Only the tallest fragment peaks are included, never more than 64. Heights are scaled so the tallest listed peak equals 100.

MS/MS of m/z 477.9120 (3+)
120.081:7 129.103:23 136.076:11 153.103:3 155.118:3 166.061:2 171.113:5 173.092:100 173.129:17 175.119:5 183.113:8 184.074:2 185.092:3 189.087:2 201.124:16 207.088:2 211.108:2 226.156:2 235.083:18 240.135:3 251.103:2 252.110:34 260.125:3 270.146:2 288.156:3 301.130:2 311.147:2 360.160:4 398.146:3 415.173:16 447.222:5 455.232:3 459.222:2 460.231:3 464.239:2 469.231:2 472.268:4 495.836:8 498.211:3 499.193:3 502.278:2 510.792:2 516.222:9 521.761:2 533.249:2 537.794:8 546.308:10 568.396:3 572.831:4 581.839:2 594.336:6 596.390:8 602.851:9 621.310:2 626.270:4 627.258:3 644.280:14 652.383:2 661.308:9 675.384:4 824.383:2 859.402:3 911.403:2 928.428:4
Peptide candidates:
1. NHYTQKSLSLSPG, near certain, 99%
PTMs: none; Chemical formula: C62H98N18O21; Precursor mass error: -0.9 ppm; Intensity explained: 60%; Bonds covered: 7 of 12; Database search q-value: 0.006; Protein's organism: Homo sapiens; Stretches of unproven order: N1-H2, K6-S7, L8-L10, P12-G13
Interpreted peaks:
120.081 7 none
129.103 23 none
136.076 11 immonium Y
153.103 3 none
155.118 3 none
166.061 2 none
171.113 5 none
173.092 100 y(2)
173.129 17 internal-SL-CO
175.119 5 none
183.113 8 internal-SL-H2O
184.074 2 none
185.092 3 internal-SP
189.087 2 none
201.124 16 internal-SL
207.088 2 none
211.108 2 none
226.156 2 none
235.083 18 b(2)-NH3
240.135 3 none
251.103 2 none
252.110 34 b(2)
260.125 3 y(3)
270.146 2 internal-SLS-H2O
288.156 3 internal-SLS
301.130 2 internal-HY
311.147 2 none
360.160 4 none
398.146 3 b(3)-NH3
415.173 16 b(3)
447.222 5 none
455.232 3 none
459.222 2 none
460.231 3 none
464.239 2 none
469.231 2 none
472.268 4 none
495.836 8 none
498.211 3 b(4)-H2O
499.193 3 b(4)-NH3
502.278 2 none
510.792 2 none
516.222 9 b(4)
521.761 2 none
533.249 2 none
537.794 8 none
546.308 10 none
568.396 3 none
572.831 4 none
581.839 2 none
594.336 6 none
596.390 8 none
602.851 9 none
621.310 2 none
626.270 4 b(5)-H2O
627.258 3 b(5)-NH3
644.280 14 b(5)
652.383 2 none
661.308 9 none
675.384 4 none
824.383 2 none
859.402 3 b(7)
911.403 2 none
928.428 4 none

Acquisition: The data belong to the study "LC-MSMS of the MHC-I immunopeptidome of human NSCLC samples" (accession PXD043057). The sample analysed here came from Homo sapiens. Recorded for this sample: material: lung tumor tissue; clinical group: non-small cell lung carcinoma; extract: MHC class I immunoprecipitation (W6/32), eluted peptides. The spectra come from peptides that were not subjected to protease digestion. Tandem mass spectra were obtained on orbitrap.